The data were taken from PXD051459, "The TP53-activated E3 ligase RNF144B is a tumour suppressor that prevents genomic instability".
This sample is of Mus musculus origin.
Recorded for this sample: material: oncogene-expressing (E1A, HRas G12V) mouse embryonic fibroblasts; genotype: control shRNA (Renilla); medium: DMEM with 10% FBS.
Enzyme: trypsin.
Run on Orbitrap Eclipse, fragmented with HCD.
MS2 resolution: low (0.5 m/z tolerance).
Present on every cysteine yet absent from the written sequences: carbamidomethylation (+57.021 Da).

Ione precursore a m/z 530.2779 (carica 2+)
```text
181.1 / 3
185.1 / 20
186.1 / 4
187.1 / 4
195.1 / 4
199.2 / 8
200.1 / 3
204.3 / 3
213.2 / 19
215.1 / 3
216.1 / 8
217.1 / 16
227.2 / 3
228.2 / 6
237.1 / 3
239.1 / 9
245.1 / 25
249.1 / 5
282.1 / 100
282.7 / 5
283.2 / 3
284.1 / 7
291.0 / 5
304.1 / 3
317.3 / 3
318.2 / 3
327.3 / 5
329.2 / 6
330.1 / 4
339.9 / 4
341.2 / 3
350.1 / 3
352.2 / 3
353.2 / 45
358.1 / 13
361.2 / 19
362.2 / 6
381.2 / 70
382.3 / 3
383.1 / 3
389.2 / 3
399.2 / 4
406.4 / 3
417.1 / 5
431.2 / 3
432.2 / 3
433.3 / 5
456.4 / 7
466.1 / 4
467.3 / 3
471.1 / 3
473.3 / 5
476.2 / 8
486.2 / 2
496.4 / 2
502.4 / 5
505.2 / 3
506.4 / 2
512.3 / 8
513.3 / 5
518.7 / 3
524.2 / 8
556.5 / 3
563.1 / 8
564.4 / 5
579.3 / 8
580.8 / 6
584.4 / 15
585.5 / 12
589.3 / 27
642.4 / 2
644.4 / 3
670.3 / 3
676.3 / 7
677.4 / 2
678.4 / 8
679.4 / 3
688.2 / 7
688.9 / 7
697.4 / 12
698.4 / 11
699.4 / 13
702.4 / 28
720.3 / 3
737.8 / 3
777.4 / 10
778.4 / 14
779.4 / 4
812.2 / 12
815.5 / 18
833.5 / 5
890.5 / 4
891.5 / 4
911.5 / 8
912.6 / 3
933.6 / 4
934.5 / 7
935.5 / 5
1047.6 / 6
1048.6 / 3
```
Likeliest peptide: DELLLDWR
Estimated probability: 0.98
Mods: none; Elemental formula: C48H74N12O15; Backbone bonds with an ion: 5 of 7; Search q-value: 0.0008; Protein: Ubiquitin carboxyl-terminal hydrolase 19 (Usp19, Q3UJD6); Protein's organism: Mus musculus; Precursor neutral mass: 1058.541 Da; Residues whose order the peaks leave open: D1-E2, W7-R8
Annotation: 361.2 [y2 +WR], 476.2 [y3 +D], 589.3 [y4 +L], 702.4 [y5 +L], 815.5 [y6 +L], 245.1 [b2 +DE], 358.1 [b3 +L], 584.4 [b5 +LL], 699.4 [b6 +D], 217.1 [a2], 362.2 [y2 isotope]